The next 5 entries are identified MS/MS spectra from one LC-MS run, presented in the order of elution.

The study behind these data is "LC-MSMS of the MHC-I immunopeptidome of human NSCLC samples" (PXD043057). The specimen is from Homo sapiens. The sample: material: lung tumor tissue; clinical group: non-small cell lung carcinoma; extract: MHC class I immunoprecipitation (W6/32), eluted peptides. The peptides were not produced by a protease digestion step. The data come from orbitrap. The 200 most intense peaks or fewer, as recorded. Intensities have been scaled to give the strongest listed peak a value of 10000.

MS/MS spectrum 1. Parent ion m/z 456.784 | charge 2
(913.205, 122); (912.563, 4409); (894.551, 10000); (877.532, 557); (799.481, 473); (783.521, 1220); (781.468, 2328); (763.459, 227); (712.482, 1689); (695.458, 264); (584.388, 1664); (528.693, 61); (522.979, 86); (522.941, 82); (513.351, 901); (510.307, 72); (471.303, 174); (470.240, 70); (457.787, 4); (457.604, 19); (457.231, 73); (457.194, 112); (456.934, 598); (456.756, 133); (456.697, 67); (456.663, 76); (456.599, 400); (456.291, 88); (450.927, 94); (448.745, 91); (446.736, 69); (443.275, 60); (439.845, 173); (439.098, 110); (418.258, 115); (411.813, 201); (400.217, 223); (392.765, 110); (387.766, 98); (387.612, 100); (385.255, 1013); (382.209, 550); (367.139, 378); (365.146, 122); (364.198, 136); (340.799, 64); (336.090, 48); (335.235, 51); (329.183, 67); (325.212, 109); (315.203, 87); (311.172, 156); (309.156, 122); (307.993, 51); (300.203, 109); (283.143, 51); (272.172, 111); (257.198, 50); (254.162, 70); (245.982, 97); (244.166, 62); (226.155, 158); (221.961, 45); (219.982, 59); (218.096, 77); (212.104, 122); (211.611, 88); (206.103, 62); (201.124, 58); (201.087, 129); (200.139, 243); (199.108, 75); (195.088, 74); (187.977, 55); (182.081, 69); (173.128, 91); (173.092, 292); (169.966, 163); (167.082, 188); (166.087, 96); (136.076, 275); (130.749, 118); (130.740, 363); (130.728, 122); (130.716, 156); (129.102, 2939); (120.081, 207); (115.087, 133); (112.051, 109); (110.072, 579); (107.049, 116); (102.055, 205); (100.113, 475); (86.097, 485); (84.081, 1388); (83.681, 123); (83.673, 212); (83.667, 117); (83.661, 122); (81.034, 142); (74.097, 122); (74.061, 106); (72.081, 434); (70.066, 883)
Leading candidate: EAKAKPRL [0.99]
Calculated monoisotopic mass: 911.5553 Da
Bond coverage: 6 of 7
Labelled peaks: [(70.066, "immonium P"), (84.081, "immonium K-NH3"), (86.097, "immonium L/I"), (102.055, "a1"), (173.092, "a2"), (201.087, "b2"), (311.172, "b3-H2O"), (329.183, "b3"), (382.209, "b4-H2O"), (385.255, "y3"), (400.217, "b4"), (510.307, "b5-H2O"), (513.351, "y4"), (584.388, "y5"), (695.458, "y6-NH3"), (712.482, "y6"), (763.459, "b7-H2O"), (781.468, "b7"), (783.521, "y7"), (912.563, "precursor")]

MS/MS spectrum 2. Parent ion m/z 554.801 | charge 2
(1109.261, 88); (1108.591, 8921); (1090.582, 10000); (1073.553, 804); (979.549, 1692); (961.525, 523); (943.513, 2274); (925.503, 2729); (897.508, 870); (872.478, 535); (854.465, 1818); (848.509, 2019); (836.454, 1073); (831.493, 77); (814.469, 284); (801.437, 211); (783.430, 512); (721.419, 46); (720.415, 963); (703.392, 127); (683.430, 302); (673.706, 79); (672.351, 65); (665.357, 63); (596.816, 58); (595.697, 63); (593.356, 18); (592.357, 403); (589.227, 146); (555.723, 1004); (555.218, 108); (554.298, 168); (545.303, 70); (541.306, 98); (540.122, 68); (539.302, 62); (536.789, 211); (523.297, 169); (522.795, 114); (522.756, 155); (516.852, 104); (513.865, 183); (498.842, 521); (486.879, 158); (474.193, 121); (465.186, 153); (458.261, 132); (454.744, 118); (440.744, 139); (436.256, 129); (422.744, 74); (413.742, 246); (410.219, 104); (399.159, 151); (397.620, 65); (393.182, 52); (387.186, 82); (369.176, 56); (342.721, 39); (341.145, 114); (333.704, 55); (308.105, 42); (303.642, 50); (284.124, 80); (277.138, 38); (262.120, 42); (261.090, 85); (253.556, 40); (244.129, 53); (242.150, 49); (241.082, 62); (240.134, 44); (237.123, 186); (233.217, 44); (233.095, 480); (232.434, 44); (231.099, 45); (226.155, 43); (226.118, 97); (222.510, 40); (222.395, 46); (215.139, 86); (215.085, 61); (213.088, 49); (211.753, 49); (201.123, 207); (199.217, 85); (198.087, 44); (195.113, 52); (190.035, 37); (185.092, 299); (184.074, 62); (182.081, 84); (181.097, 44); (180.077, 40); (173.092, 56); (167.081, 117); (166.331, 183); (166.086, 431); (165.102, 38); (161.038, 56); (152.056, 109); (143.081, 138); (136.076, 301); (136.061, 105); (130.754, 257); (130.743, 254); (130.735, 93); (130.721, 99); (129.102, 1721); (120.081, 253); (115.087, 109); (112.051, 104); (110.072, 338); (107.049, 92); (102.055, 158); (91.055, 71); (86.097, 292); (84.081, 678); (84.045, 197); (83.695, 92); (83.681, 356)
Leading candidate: EMKQRKAAF [0.99]
Calculated monoisotopic mass: 1107.5859 Da
Bond coverage: 8 of 8
Labelled peaks: [(84.045, "immonium E-H2O"), (84.081, "immonium K-NH3"), (102.055, "a1"), (120.081, "immonium F"), (166.086, "y1"), (233.095, "a2"), (237.123, "y2"), (261.090, "b2"), (436.256, "y4"), (592.357, "y5"), (593.356, "y5 isotope"), (703.392, "y6-NH3"), (720.415, "y6"), (721.419, "y6 isotope"), (783.430, "b6-H2O"), (801.437, "b6"), (848.509, "y7"), (854.465, "b7-H2O"), (872.478, "b7"), (925.503, "b8-H2O"), (943.513, "b8"), (979.549, "y8"), (1108.591, "precursor")]

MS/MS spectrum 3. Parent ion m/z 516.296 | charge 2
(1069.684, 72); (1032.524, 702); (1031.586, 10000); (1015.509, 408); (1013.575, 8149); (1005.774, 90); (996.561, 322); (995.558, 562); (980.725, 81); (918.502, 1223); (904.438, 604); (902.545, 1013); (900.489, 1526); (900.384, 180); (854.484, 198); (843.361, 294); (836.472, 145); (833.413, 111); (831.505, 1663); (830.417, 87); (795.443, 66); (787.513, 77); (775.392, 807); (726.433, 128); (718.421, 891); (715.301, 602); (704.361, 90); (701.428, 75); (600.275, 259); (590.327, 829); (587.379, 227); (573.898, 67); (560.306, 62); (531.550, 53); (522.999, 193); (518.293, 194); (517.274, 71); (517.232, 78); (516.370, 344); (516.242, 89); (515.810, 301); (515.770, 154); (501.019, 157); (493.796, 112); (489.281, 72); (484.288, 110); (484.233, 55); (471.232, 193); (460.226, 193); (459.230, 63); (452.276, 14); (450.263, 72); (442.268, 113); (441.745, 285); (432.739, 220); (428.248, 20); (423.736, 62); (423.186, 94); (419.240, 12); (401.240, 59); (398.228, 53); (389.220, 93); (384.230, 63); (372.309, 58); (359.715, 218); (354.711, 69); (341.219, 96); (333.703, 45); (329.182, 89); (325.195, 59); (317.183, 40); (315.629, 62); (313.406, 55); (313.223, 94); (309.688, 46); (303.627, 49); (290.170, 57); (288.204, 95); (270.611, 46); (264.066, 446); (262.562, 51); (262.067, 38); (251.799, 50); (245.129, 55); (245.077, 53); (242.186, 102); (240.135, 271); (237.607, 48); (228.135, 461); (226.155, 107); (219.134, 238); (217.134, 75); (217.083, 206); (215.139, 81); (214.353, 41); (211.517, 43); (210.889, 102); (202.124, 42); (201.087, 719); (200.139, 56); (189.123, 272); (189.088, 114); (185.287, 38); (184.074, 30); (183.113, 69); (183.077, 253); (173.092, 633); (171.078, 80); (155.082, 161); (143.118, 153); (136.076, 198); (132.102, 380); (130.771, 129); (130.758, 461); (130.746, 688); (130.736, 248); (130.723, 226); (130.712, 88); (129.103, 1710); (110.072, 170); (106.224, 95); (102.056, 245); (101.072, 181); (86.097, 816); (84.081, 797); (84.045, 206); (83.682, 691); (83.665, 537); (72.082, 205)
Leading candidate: EALKRQSSL [0.99]
Calculated monoisotopic mass: 1030.5771 Da
Bond coverage: 7 of 8
Labelled peaks: [(84.045, "immonium E-H2O"), (84.081, "immonium K-NH3"), (86.097, "immonium L/I"), (101.072, "immonium Q"), (102.056, "a1"), (132.102, "y1"), (173.092, "a2"), (183.077, "b2-H2O"), (201.087, "b2"), (219.134, "y2"), (313.223, "ALK internal"), (354.711, "b6-H2O++"), (359.715, "y6++"), (398.228, "b7-H2O++"), (441.745, "b8-H2O++"), (442.268, "b4"), (459.230, "RQSS internal"), (590.327, "y5"), (718.421, "y6"), (726.433, "b6"), (795.443, "b7-H2O"), (831.505, "y7"), (900.489, "b8"), (902.545, "y8"), (1031.586, "precursor")]

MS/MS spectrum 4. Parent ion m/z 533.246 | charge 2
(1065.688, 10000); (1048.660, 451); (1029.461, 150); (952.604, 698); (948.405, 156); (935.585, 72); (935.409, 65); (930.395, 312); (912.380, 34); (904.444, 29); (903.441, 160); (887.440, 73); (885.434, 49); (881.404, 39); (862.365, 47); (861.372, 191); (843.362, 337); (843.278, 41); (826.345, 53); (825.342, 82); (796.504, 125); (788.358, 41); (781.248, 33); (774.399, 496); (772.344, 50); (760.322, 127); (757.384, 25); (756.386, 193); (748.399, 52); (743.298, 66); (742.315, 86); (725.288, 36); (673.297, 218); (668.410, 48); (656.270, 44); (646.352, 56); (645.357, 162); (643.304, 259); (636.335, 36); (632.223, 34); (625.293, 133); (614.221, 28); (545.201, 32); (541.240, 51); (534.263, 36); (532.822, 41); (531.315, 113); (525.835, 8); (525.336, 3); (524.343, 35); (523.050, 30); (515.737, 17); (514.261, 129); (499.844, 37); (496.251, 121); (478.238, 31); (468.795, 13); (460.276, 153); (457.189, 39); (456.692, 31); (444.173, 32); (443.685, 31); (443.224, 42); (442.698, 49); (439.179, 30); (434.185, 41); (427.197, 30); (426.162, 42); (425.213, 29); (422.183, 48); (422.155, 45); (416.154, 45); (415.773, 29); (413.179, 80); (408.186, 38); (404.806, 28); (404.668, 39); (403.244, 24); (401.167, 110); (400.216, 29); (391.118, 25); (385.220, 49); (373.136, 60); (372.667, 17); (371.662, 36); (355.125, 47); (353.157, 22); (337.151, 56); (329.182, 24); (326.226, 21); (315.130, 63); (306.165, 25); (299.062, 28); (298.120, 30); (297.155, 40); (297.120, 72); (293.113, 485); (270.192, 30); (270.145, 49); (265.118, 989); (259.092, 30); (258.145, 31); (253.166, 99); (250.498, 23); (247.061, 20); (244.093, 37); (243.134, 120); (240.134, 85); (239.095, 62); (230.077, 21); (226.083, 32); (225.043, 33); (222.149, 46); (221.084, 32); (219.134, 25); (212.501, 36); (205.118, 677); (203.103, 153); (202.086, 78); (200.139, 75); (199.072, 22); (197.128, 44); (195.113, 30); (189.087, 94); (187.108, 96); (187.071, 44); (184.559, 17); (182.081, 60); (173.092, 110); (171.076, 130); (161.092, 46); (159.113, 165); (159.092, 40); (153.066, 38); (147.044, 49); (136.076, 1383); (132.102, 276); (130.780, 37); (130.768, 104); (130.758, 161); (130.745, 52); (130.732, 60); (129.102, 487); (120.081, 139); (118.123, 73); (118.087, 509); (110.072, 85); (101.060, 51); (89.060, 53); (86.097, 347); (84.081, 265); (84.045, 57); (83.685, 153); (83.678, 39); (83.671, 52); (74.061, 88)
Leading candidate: KEWNDSTSV [0.90]
Calculated monoisotopic mass: 1064.4775 Da
Bond coverage: 5 of 8
Labelled peaks: [(74.061, "immonium T"), (84.045, "immonium E-H2O"), (84.081, "immonium K-NH3"), (118.087, "y1"), (159.092, "immonium W"), (187.108, "y2-H2O"), (205.118, "y2"), (240.134, "b2-H2O"), (258.145, "b2"), (306.165, "y3"), (337.151, "b5++"), (371.662, "b6-H2O++"), (422.183, "b7-H2O++"), (427.197, "b3-NH3"), (541.240, "b4-NH3"), (656.270, "b5-NH3"), (673.297, "b5"), (742.315, "b6-H2O"), (743.298, "b6-NH3"), (760.322, "b6"), (843.362, "b7-H2O"), (861.372, "b7"), (930.395, "b8-H2O"), (948.405, "b8")]

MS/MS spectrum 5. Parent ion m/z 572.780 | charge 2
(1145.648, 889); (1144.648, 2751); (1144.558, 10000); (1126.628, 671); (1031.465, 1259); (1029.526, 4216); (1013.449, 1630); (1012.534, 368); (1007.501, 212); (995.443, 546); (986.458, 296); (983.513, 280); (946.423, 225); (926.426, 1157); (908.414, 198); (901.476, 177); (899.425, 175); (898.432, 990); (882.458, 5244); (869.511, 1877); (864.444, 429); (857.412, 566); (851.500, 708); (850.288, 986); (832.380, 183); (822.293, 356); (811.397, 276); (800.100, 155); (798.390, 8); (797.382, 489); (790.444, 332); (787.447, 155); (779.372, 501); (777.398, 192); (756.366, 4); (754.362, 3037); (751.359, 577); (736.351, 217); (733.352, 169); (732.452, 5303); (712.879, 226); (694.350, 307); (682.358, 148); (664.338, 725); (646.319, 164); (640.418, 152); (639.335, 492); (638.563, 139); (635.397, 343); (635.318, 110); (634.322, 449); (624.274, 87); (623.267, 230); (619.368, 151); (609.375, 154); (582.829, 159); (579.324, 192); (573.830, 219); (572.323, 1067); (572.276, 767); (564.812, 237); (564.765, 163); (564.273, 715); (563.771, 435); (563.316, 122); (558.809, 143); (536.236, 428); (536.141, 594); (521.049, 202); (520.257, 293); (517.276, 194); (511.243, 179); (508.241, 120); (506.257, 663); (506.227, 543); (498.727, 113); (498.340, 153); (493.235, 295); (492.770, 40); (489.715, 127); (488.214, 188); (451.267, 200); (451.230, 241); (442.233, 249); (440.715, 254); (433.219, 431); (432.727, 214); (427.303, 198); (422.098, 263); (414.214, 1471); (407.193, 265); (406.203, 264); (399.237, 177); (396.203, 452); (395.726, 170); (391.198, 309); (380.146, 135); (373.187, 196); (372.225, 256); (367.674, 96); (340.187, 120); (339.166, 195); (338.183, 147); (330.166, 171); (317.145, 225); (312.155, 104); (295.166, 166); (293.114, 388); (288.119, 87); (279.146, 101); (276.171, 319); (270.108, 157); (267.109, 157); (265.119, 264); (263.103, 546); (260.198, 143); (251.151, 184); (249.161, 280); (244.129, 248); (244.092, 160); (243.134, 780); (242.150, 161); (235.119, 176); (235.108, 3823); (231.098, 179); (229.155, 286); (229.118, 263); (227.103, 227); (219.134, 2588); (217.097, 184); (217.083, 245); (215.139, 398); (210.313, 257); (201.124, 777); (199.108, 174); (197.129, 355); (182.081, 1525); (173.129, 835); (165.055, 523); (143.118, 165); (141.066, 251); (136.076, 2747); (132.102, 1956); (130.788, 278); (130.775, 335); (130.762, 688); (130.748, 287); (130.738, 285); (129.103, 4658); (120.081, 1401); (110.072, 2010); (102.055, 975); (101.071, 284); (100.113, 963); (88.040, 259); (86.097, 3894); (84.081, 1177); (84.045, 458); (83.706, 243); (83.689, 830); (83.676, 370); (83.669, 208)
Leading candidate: DFKDKYESL [0.99]
Calculated monoisotopic mass: 1143.5448 Da
Bond coverage: 8 of 8
Labelled peaks: [(84.045, "immonium E-H2O"), (84.081, "immonium K-NH3"), (86.097, "immonium L/I"), (88.040, "a1"), (102.055, "immonium E"), (120.081, "immonium F"), (132.102, "y1"), (136.076, "immonium Y"), (201.124, "y2-H2O"), (217.083, "ES internal"), (219.134, "y2"), (235.108, "a2"), (244.129, "KD internal"), (263.103, "b2"), (265.119, "YE-CO internal"), (276.171, "FK internal"), (293.114, "YE internal"), (330.166, "y3-H2O"), (372.225, "KDK internal"), (373.187, "b3-H2O"), (380.146, "YES internal"), (391.198, "b3"), (407.193, "DKY internal"), (432.727, "y7-H2O++"), (433.219, "y7-NH3++"), (488.214, "b4-H2O"), (506.227, "b4"), (506.257, "y8-H2O++"), (508.241, "KYES internal"), (511.243, "y4"), (536.236, "DKYE internal"), (563.771, "precursor-H2O++"), (564.273, "precursor-NH3++"), (634.322, "b5"), (639.335, "y5"), (736.351, "y6-H2O"), (754.362, "y6"), (779.372, "b6-H2O"), (797.382, "b6"), (798.390, "b6 isotope"), (864.444, "y7-H2O"), (882.458, "y7"), (898.432, "a7"), (908.414, "b7-H2O"), (926.426, "b7"), (995.443, "b8-H2O"), (1013.449, "b8"), (1029.526, "y8"), (1144.558, "precursor")]